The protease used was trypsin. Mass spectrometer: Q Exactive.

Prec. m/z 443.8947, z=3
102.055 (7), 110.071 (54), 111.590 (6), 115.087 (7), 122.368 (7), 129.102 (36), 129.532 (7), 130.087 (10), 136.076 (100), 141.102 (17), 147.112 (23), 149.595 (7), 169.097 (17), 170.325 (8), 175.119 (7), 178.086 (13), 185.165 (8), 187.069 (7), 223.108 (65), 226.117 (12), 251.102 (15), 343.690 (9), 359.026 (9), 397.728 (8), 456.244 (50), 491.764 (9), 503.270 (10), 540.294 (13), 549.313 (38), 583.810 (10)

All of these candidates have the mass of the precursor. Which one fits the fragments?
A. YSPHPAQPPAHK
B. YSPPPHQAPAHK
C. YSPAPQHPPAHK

Option C. The b and y ion matches total 6 for A, 5 for B and 8 for C.

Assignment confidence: 99%
Fragment matches:
147.112,y1+
549.313,y5+
343.690,y6++
456.244,y8++
491.764,y9++
540.294,y10++
583.810,y11++
251.102,b2+
129.102,y1-H2O+
130.087,y1-NH3+
223.108,a2+
141.102,int. PA-CO
169.097,int. PA
226.117,int. PQ
110.071,H immonium
136.076,Y immonium